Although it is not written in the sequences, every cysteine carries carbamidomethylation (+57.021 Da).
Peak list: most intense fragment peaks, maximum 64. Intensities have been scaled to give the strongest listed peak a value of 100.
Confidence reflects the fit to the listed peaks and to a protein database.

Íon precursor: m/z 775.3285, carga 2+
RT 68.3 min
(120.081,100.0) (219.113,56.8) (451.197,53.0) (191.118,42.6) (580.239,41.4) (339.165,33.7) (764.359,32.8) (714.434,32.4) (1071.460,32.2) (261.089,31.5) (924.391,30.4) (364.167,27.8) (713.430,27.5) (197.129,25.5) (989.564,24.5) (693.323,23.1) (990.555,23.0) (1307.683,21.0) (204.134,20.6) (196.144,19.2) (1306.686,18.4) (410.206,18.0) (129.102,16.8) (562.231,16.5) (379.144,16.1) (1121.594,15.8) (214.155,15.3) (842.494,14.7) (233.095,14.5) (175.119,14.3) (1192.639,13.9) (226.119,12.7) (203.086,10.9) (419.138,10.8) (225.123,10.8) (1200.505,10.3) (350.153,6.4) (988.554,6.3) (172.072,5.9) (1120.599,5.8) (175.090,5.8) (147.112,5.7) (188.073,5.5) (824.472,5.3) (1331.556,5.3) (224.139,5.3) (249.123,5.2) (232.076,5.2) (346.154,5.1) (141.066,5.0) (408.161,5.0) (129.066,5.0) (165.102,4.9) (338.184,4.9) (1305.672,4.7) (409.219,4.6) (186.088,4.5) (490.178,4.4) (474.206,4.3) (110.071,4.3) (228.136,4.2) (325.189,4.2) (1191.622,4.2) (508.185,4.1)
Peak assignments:
- immonium F, 120.081
- y1-H2O, 129.102
- y1, 147.112
- int(AM-CO), 175.090
- a2, 191.118
- int(AM), 203.086
- y2, 204.134
- b2, 219.113
- int(CA), 232.076
- int(ME-CO), 233.095
- int(ME), 261.089
- y3-H2O, 346.154
- b3, 350.153
- y3, 364.167
- int(FCA), 379.144
- int(MEF), 408.161
- y4, 451.197
- int(EFCA), 508.185
- y5-H2O, 562.231
- y5, 580.239
- y6, 693.323
- y7, 764.359
- y8, 924.391
- y9, 1071.460
- y10, 1200.505
Candidate sequences:
1. FAMEFCAIESCGK, near certain, 99%
Mods: only the fixed ones | Monoisotopic mass: 1548.6411 Da | Cleavages seen: 11 of 12 | Source protein: NADH dehydrogenase (Quinone) (HYPDE_35918, N0BFG3) | Protein positions: 430-442 | Order not fixed by the main ion series: F1-A2

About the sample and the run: Organism of origin: Hyphomicrobium sp. MC8b. Cell pellets lysed in LDS buffer with bead beating; short SDS-PAGE, single gel band in-gel trypsin digestion; nanoLC C18 90-min gradient on Q Exactive HF, Top20 data-dependent HCD, label-free quantification. Conditions of this sample: strain: MC8b; material: cells; medium: mineral minimal medium; time: exponential phase; genome: PRJEB40967. Protease for the digest: trypsin. Instrument = Q Exactive HF.